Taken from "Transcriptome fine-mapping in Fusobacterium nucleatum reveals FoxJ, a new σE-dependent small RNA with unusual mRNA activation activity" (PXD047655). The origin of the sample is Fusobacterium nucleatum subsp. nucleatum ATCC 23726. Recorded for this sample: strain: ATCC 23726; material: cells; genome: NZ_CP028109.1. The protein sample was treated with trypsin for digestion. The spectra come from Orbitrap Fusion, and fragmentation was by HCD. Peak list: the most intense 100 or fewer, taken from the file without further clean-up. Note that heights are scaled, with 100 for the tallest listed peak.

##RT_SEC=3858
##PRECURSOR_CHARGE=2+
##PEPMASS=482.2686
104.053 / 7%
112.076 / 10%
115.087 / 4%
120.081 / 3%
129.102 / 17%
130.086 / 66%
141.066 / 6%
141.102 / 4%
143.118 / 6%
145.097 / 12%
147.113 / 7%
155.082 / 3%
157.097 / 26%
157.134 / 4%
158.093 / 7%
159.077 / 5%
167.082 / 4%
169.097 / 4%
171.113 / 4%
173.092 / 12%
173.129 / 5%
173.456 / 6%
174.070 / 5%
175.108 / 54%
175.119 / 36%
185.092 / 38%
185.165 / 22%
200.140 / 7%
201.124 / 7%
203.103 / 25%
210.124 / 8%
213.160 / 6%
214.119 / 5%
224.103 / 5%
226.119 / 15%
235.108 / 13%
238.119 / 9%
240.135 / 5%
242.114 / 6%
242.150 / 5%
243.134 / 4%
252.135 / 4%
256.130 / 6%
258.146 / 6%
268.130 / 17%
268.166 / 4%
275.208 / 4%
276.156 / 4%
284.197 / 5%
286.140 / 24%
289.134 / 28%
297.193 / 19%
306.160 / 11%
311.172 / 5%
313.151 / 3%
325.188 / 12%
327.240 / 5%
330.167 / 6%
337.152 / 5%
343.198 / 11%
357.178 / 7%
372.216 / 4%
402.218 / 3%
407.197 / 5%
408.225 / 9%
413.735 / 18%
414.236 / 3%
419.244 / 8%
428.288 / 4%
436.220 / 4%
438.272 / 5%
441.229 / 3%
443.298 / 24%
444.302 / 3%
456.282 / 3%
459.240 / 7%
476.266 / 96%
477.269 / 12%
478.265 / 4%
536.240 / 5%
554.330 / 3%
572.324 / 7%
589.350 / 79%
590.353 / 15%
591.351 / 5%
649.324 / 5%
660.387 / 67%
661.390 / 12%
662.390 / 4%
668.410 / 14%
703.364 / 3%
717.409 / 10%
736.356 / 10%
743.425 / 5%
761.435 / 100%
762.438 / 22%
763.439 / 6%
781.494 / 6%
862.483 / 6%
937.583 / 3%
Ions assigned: 104.053 [immonium M] | 143.118 [internal LG-CO] | 145.097 [internal TA-CO] | 155.082 [internal TA-H2O] | 158.093 [y1-NH3] | 171.113 [internal LG] | 173.092 [internal TA] | 175.108 [a2] | 175.119 [y1] | 185.092 [b2-H2O] | 203.103 [b2] | 242.150 [internal ALG] | 276.156 [a3] | 284.197 [internal LGI] | 286.140 [b3-H2O] | 289.134 [y2-NH3] | 306.160 [y2] | 343.198 [internal TALG] | 357.178 [b4-H2O] | 372.216 [y7-H2O++] | 402.218 [y3-NH3] | 419.244 [y3] | 459.240 [y4-NH3] | 476.266 [y4] | 477.269 [y4 M+1] | 572.324 [y5-NH3] | 589.350 [y5] | 590.353 [y5 M+1] | 591.351 [y5 M+2] | 660.387 [y6] | 661.390 [y6 M+1] | 662.390 [y6 M+2] | 743.425 [y7-H2O] | 761.435 [y7] | 762.438 [y7 M+1] | 763.439 [y7 M+2] | 862.483 [y8]
Suggested sequence: TTTALGIMR (0.99)
PTMs: none; Chemical formula: C40H74N12O13S; Calculated mass: 962.5219 Da; Error: +0.8 ppm; Backbone bonds with an ion: 8 of 8; Source protein: ABC transporter, ATP-binding protein (oppD2, D5RBV0); Protein positions: 50-58; Organism: Fusobacterium nucleatum; Measured neutral mass: 962.523 Da; Stretches of unproven order: none
Likely also present: GGLSLEMEK (2+, m/z 482.24): 147.113 [y1] | 407.197 [y3] | 536.240 [y4] | 649.324 [y5] | 736.356 [y6]